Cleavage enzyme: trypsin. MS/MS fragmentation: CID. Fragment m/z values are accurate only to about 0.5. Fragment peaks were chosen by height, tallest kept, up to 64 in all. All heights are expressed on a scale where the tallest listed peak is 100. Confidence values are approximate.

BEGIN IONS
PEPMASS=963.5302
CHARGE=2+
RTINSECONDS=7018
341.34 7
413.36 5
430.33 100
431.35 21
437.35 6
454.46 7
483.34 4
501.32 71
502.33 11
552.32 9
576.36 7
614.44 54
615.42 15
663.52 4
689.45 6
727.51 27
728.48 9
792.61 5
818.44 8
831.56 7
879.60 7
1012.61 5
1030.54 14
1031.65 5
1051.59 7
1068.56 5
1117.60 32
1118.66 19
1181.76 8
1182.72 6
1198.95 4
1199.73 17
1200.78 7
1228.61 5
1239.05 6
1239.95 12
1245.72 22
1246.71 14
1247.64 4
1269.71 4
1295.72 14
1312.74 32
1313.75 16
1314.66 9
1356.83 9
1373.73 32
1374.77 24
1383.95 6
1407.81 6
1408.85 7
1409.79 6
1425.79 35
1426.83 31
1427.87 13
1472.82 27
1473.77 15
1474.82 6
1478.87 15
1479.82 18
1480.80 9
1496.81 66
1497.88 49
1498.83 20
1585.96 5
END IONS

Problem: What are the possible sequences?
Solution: QVLIVQQSDGMILAPASR
Chance of being right: 0.99

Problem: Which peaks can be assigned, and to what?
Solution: 430.33 y4, 501.32 y5, 614.44 y6, 727.51 y7, 1030.54 y10, 1117.60 y11, 1245.72 y12, 1373.73 y13, 1472.82 y14, 1585.96 y15, 341.34 b3, 454.46 b4, 1068.56 b10, 1199.73 b11, 1312.74 b12, 1425.79 b13, 1496.81 b14, 413.36 y4-NH3, 483.34 y5-H2O, 1012.61 y10-H2O, 1228.61 y12-NH3, 437.35 b4-NH3, 663.52 b6-H2O, 792.61 b7-NH3, 879.60 b8-NH3, 1051.59 b10-NH3, 1181.76 b11-H2O, 1295.72 b12-NH3, 1407.81 b13-H2O, 1408.85 b13-NH3, 1478.87 b14-H2O, 1479.82 b14-NH3, 431.35 y4 M+1, 502.33 y5 M+1, 615.42 y6 M+1, 728.48 y7 M+1, 1031.65 y10 M+1, 1118.66 y11 M+1, 1200.78 b11 M+1, 1246.71 y12 M+1, 1313.75 b12 M+1, 1374.77 y13 M+1, 1409.79 b13-NH3 M+1, 1426.83 b13 M+1, 1473.77 y14 M+1, 1480.80 b14-NH3 M+1, 1497.88 b14 M+1

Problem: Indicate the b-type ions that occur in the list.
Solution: b3, b4, b10, b11, b12, b13 and b14.